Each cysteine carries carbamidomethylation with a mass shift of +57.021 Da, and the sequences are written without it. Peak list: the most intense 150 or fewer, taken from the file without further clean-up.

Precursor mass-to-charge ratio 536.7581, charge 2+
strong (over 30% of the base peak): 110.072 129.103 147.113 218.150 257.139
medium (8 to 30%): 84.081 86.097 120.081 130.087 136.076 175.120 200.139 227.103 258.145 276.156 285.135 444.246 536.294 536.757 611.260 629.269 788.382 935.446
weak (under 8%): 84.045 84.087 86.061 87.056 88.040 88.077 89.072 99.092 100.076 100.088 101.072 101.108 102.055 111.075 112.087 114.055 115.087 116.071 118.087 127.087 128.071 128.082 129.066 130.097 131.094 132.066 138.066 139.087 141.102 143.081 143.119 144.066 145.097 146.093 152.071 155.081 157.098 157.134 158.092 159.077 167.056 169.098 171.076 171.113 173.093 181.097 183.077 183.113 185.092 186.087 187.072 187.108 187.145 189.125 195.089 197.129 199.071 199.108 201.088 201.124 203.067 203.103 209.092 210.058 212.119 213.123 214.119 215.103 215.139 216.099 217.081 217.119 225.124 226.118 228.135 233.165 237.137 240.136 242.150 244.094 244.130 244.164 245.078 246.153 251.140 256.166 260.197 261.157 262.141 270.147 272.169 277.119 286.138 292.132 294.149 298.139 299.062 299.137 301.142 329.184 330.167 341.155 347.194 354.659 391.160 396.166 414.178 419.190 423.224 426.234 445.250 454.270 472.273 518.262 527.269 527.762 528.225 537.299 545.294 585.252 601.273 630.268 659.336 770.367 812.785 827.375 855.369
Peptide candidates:
1. HFENTPEAK	0.99
Formula: C47H69N13O16 | Monoisotopic mass: 1071.4985 Da | Precursor mass error: +2.9 ppm | Intensity explained: 64% | Bond coverage: 8 of 8 | Organism: Caenorhabditis elegans | Measured neutral mass: 1071.502 Da
Labelled peaks:
84.045 immonium E-H2O
84.081 immonium K-NH3
87.056 immonium N
101.108 immonium K
102.055 immonium E
110.072 immonium H
111.075 immonium H M+1
120.081 immonium F
129.103 y1-H2O
130.087 y1-NH3
147.113 y1
171.113 internal TP-CO
173.093 internal EA-CO
181.097 internal TP-H2O
183.077 internal EA-H2O
199.108 internal TP
200.139 y2-H2O
201.088 internal EA
201.124 y2-NH3
209.092 internal PE-H2O
216.099 internal NT
218.150 y2
227.103 internal PE
244.094 internal EN
257.139 a2
258.145 a2 M+1
277.119 internal FE
285.135 b2
286.138 b2 M+1
298.139 internal PEA
329.184 y3-H2O
347.194 y3
354.659 b6-H2O++
391.160 internal FEN
396.166 b3-H2O
414.178 b3
426.234 y4-H2O
444.246 y4
445.250 y4 M+1
528.225 b4
536.757 prec++
545.294 y5
601.273 a5
611.260 b5-H2O
629.269 b5
630.268 b5 M+1
659.336 y6
770.367 y7-H2O
788.382 y7
827.375 a7
855.369 b7
935.446 y8

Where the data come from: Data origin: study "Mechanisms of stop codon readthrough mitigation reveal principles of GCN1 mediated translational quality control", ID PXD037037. Organisms in this study: Caenorhabditis elegans and Homo sapiens. The digesting enzyme was trypsin. The fragmentation method was HCD, and the measurements were made on Q Exactive HF.